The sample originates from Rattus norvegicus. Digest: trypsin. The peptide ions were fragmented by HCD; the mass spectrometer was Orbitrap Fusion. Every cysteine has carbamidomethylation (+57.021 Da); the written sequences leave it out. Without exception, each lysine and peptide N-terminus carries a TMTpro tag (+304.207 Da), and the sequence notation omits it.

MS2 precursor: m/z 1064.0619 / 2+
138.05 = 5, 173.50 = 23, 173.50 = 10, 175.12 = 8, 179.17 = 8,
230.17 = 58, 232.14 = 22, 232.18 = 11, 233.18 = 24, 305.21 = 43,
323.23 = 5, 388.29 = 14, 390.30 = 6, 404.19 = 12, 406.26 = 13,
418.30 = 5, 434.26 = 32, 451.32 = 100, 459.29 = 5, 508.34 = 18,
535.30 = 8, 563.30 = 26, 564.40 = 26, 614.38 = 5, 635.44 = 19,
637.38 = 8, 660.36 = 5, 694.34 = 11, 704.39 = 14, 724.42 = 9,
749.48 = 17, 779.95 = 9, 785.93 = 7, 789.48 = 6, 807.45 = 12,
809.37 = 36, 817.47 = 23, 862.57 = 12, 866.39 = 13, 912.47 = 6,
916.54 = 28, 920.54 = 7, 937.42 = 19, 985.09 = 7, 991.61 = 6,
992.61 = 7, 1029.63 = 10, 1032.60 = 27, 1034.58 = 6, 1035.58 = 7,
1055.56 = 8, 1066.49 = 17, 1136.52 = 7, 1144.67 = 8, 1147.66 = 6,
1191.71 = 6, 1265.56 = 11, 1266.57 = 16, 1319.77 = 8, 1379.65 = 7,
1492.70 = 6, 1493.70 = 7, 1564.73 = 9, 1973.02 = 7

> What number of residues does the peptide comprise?
14 residues long.

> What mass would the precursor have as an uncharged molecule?
Mass (neutral) 2126.109 Da, computed as (m/z − 1.00728) × 2.

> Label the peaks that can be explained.
y1 451.32 | y2 564.40 | y3 635.44 | y4 749.48 | y5 862.57 | y6 991.61 | b1 434.26 | b2 563.30 | b3 694.34 | b4 809.37 | b5 866.39 | b6 937.42 | b8 1136.52 | b9 1265.56 | b11 1492.70 | a1 406.26 | a2 535.30 | prec-17^2 1055.56 | tag ion 305.21 | y6+i 992.61 | b9+i 1266.57 | b11+i 1493.70

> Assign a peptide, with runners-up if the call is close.
EEMDGAQAELNALK
ID confidence: 99%
Runners-up: none found

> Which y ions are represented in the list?
y1, y2, y3, y4, y5 and y6.